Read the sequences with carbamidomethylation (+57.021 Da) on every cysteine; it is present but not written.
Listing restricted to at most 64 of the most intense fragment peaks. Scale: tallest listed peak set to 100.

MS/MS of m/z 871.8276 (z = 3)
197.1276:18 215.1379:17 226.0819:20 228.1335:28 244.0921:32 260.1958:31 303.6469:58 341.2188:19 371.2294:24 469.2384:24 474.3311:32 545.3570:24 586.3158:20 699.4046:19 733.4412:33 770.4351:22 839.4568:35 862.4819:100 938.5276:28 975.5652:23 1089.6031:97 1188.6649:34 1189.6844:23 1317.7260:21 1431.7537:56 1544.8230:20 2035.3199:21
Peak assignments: 260.1958 (y(2) +LK), 474.3311 (y(4) +TL), 545.3570 (y(5) +A), 733.4412 (y(7) +ST), 862.4819 (y(8) +E), 975.5652 (y(9) +I), 1089.6031 (y(10) +N), 1188.6649 (y(11) +V), 1317.7260 (y(12) +E), 1431.7537 (y(13) +N), 1544.8230 (y(14) +I), 586.3158 (b(6)), 699.4046 (b(7) +L), 770.4351 (b(8) +A), 839.4568 (b(9)-H2O), 938.5276 (b(10)-H2O), 197.1276 (int. TL-H2O), 215.1379 (int. TL), 226.0819 (int. NE-H2O), 228.1335 (int. IN), 244.0921 (int. NE), 341.2188 (int. IIN), 371.2294 (int. LASV)
Best match: VSQASLLASVIINEVNIESTATLLK (confident)
Mass error: -1.0 ppm
Backbone bonds with an ion: 14 of 24
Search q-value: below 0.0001
Protein's organism: Streptococcus mutans
Observed mass: 2612.461 Da

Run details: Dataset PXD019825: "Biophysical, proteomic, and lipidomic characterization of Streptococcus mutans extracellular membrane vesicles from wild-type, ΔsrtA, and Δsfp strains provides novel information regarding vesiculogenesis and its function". organism=Streptococcus mutans serotype C. Sample conditions: material: cytoplasmic membrane; medium: Terleckyj defined medium; genotype: srtA deletion. The protease used was trypsin. What were the spectra measured on? Q Exactive HF.